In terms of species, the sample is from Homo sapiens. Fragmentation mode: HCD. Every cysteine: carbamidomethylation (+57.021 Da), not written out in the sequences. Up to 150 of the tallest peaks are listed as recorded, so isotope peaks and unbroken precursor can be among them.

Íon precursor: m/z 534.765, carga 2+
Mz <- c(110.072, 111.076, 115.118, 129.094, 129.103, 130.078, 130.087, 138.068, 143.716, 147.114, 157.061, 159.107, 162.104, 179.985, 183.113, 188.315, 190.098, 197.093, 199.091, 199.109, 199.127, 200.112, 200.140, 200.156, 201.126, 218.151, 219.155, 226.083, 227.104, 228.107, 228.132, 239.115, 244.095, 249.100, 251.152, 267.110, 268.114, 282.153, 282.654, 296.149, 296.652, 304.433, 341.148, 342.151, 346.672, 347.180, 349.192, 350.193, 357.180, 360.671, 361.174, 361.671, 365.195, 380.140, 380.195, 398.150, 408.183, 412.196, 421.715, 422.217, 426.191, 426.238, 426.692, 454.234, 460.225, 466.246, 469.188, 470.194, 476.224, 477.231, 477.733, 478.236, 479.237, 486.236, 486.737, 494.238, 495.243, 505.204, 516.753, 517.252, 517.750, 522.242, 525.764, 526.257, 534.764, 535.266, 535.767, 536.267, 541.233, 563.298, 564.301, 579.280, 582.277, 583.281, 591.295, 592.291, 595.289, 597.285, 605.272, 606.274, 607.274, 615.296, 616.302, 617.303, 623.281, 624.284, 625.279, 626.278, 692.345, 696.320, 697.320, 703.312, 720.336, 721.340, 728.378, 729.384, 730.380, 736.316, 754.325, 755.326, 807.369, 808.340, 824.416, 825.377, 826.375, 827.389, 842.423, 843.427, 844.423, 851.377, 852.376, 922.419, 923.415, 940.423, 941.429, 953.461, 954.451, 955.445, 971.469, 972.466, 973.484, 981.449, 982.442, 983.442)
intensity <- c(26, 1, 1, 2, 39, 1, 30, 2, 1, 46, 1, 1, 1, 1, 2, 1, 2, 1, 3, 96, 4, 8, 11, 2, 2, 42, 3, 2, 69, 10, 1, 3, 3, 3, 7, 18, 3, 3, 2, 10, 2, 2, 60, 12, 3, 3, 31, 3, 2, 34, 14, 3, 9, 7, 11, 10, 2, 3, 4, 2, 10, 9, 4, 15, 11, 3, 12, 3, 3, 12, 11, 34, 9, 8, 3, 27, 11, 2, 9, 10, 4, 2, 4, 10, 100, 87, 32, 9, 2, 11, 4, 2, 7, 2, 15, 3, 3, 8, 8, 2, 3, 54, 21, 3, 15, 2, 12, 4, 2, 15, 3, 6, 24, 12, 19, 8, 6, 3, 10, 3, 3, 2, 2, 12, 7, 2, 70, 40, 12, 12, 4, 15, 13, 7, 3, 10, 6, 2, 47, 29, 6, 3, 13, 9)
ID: PENLHEMAK
Probability: 0.99
Backbone bonds with an ion: 8 of 8; Neutral mass: 1067.515 Da
Labelled peaks: [(534.764, "precursor++"), (199.109, "a(2)"), (535.266, "precursor++ iso1"), (842.423, "y(7)"), (227.104, "b(2)"), (341.148, "b(3)"), (615.296, "y(5)"), (971.469, "y(8)"), (147.114, "y(1)"), (218.151, "y(2)"), (843.427, "y(7) iso1"), (129.103, "y(1)-H2O"), (478.236, "y(4)"), (360.671, "b(6)++"), (535.767, "precursor++ iso2"), (349.192, "y(3)"), (130.087, "y(1)-NH3"), (972.466, "y(8) iso1"), (494.238, "int(ENLH)"), (110.072, "H immonium"), (720.336, "b(6)"), (616.302, "y(5) iso1"), (728.378, "y(6)"), (267.110, "int(HE)"), (922.419, "b(8)"), (591.295, "b(5)"), (454.234, "b(4)"), (361.174, "b(6)++ iso1"), (923.415, "b(8) iso1"), (851.377, "b(7)"), (721.340, "b(6) iso1"), (342.151, "b(3) iso1"), (469.188, "int(HEMA)"), (477.231, "y(8)-H2O++"), (844.423, "y(7) iso2"), (495.243, "int(ENLH) iso1"), (200.140, "y(2)-H2O"), (563.298, "a(5)"), (460.225, "y(4)-H2O"), (380.195, "int(LHE)"), (477.733, "y(8)-H2O++ iso1"), (953.461, "y(8)-H2O"), (296.149, "b(5)++"), (228.107, "b(2) iso1"), (426.191, "b(7)++"), (398.150, "int(HEM)"), (426.238, "a(4)"), (365.195, "int(NLH)"), (479.237, "y(4) iso1"), (536.267, "precursor++ iso3"), (597.285, "y(5)-H2O"), (200.112, "a(2) iso1"), (729.384, "y(6) iso1"), (486.236, "y(8)++"), (380.140, "int(HEM-H2O)"), (251.152, "int(LH)"), (703.312, "b(6)-NH3"), (730.380, "y(6) iso2"), (564.301, "a(5) iso1"), (426.692, "b(7)++ iso1"), (852.376, "b(7) iso1"), (525.764, "precursor-H2O++"), (421.715, "y(7)++"), (486.737, "y(8)++ iso1"), (617.303, "y(5) iso2"), (249.100, "int(HE-H2O)"), (350.193, "y(3) iso1"), (470.194, "int(HEMA) iso1"), (268.114, "int(HE) iso1"), (219.155, "y(2) iso1"), (239.115, "int(HE-CO)"), (244.095, "int(EN)"), (226.083, "int(EN-H2O)"), (824.416, "y(7)-H2O"), (692.345, "a(6)"), (357.180, "int(ENL)"), (422.217, "y(7)++ iso1"), (296.652, "b(5)++ iso1"), (201.126, "y(2)-NH3"), (111.076, "H immonium iso1")]